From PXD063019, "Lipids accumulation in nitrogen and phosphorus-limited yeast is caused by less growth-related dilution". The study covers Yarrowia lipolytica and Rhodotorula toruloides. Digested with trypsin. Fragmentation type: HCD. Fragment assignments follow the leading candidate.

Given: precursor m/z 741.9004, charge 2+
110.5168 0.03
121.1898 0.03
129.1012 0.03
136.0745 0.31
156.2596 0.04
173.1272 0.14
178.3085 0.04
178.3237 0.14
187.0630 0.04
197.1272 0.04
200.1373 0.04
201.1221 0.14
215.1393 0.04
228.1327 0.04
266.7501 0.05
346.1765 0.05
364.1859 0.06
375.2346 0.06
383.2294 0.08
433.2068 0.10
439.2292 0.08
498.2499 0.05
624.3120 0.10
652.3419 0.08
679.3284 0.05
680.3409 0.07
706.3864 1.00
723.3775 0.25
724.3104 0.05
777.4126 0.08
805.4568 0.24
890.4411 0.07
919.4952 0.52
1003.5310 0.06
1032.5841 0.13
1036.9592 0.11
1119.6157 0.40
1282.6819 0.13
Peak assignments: y3 +SIR = 375.23; y6 +PAY = 706.39; y7 +V = 805.46; y8 +N = 919.50; y9 +L = 1032.58; y10 +S = 1119.62; y11 +Y = 1282.68; b2 +SL = 201.12; b3 +Y = 364.19; b7 = 777.41; b3-H2O = 346.18; b4-H2O = 433.21; a2 = 173.13; int. VP = 197.13; int. LN-CO = 200.14; int. LN = 228.13; immonium Y = 136.07
Ranked matches:
#1 SLYSLNVPAYSIR [very strong, 99%]
Mods: none
Theoretical neutral mass: 1481.7878 Da
Error: -1.1 ppm
Explained intensity: 70%
Bonds covered: 7 of 12
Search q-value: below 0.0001
Neutral mass: 1481.786 Da
Termini: one end was not made by the enzyme